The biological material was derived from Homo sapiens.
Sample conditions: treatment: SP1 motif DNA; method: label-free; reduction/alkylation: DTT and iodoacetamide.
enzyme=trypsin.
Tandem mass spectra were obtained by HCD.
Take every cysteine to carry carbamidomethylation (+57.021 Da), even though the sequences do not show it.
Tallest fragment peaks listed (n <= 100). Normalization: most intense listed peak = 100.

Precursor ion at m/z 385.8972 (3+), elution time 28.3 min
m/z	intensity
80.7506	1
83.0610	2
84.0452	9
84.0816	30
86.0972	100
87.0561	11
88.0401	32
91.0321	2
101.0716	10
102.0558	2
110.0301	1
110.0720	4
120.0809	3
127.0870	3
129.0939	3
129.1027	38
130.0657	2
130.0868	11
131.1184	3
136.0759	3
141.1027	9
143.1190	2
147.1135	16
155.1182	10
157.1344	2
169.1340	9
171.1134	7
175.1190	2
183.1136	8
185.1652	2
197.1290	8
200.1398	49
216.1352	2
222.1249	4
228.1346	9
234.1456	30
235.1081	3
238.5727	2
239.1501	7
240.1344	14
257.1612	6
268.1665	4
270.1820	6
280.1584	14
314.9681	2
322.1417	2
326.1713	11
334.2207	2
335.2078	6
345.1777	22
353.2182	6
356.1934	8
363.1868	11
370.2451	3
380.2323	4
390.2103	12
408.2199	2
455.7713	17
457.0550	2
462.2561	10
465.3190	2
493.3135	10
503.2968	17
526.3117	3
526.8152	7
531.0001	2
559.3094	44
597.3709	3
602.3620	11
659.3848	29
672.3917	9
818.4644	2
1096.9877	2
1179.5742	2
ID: NIQKLPVESK - 0.99
Calculated mass: 1154.6659 Da; Mass error: +3.3 ppm; Neutral mass: 1154.670 Da; Residues whose order the peaks leave open: N1-I2
Marked peaks:
imm(E-H2O)	84.05
imm(K-NH3)	84.08
imm(L/I)	86.10
a_1	87.06
imm(Q)	101.07
imm(E)	102.06
y_1-H2O	129.10
y_1-NH3	130.09
y_1	147.11
int. PV-CO	169.13
int. PV	197.13
a_2	200.14
y_2-H2O	216.14
b_2	228.13
y_2	234.15
int. QK	257.16
y_5 2+	280.16
int. PVE	326.17
y_3-H2O	345.18
b_3	356.19
y_3	363.19
int. IQK	370.25
y_8-H2O 2+	455.77
y_4	462.26
y_5	559.31
b_5	597.37
y_6	672.39